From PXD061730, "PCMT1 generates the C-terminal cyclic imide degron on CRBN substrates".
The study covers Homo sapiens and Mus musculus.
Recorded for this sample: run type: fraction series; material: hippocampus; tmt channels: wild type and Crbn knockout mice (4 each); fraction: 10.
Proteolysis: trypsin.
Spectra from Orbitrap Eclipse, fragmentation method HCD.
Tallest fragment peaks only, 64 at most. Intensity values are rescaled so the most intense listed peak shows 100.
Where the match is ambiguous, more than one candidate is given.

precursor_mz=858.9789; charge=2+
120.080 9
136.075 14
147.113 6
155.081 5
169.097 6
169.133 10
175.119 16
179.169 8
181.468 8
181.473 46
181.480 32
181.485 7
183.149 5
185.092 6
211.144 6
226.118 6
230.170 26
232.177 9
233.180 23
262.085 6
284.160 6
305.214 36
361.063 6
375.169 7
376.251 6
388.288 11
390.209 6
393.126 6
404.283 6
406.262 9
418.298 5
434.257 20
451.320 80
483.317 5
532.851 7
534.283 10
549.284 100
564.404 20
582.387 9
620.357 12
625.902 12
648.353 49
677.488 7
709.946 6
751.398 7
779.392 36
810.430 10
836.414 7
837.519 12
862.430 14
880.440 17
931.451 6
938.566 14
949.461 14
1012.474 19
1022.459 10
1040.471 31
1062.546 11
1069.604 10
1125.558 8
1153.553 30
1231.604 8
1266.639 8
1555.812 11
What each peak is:
549.284	b2
451.320	y1
648.353	b3
305.214	whole tag
779.392	b4
1040.471	b6
1153.553	b7
434.257	b1
564.404	y2
1012.474	a6
880.440	b5
938.566	y5
862.430	b5-H2O
837.519	y4
620.357	a3
1022.459	b6-H2O
1069.604	y6
406.262	a1
1125.558	a7
1266.639	b8
677.488	y3
751.398	a4
375.169	internal TC[Carbamidomethyl]L
393.126	internal MTC[Carbamidomethyl]
262.085	internal TC[Carbamidomethyl]
Sequence: [TMTpro]-EDVMTC[Carbamidomethyl]LIK[TMTpro] (near certain)
Backbone bonds with an ion: 8 of 8; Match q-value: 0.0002; Neutral mass: 1715.943 Da; Stretches of unproven order: none